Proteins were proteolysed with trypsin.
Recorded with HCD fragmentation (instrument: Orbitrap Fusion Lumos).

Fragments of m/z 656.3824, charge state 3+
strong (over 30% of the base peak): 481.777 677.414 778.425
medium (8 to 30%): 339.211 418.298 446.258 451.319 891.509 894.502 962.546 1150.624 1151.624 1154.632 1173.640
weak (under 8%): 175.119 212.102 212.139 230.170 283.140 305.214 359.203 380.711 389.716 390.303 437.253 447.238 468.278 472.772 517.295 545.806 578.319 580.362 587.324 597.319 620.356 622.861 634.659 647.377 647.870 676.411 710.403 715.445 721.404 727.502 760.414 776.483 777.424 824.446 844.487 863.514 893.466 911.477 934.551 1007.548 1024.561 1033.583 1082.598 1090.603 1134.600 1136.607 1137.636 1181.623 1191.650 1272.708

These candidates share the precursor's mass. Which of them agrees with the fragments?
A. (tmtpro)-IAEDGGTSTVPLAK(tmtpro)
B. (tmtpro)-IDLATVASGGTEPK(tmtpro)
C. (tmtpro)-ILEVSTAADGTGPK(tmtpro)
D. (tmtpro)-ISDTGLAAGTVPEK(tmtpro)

D, sequence (tmtpro)-ISDTGLAAGTVPEK(tmtpro). Compare the matched b and y ions: 2 for A, 4 for B, 2 for C and 15 for D.

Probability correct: 0.99
Peak annotations:
677.414 y3
778.425 b5
891.509 b6
339.211 y3^2
451.319 y1
962.546 b7
418.298 b1
1173.640 b10-H2O
580.362 y2
1033.583 b8
620.356 b3
776.483 y4
305.214 whole tag
1191.650 b10
1090.603 b9
934.551 y6
721.404 b4
390.303 a1
1272.708 b11-H2O
760.414 b5-H2O
863.514 a6
Likely co-fragmented peptide: (tmtpro)-YEINSLIR [z=2] - y1 175.119, b2 597.319, b3 710.403, y6 715.445, b4 824.446, y7 844.487, b5 911.477, b6 1024.561